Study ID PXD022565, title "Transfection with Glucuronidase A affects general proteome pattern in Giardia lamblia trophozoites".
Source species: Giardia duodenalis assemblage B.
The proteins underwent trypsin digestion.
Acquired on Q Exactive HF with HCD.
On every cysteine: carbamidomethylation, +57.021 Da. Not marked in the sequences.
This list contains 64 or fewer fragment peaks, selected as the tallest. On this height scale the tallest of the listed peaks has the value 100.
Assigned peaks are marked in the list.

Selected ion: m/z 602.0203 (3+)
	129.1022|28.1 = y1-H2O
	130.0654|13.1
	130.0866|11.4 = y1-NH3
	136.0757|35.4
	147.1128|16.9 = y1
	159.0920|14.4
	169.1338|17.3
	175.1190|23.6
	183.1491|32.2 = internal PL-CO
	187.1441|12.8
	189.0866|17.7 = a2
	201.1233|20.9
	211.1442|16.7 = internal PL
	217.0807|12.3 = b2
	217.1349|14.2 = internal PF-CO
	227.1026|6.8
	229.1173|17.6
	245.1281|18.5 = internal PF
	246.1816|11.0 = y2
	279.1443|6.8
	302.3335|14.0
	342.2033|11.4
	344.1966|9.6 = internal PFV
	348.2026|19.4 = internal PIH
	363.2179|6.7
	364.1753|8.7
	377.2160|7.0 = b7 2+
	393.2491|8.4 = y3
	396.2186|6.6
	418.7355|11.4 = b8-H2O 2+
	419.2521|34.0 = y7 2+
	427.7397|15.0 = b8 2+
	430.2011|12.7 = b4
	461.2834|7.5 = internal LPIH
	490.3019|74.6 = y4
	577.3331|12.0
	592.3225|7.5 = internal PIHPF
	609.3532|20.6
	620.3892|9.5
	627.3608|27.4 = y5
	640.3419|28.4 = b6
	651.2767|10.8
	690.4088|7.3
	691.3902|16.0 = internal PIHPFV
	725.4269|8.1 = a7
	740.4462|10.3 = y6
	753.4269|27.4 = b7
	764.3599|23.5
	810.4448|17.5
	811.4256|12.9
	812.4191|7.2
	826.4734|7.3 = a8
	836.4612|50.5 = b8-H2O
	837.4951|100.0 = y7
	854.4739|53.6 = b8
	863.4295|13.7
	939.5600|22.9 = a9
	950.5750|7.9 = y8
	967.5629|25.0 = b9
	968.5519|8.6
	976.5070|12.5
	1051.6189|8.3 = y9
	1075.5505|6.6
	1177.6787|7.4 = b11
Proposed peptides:
1) SEGRPLITLPIHPFVK, fair
2) SEGRPLITIPIHPFVK, speculative
Measured neutral mass: 1803.039 Da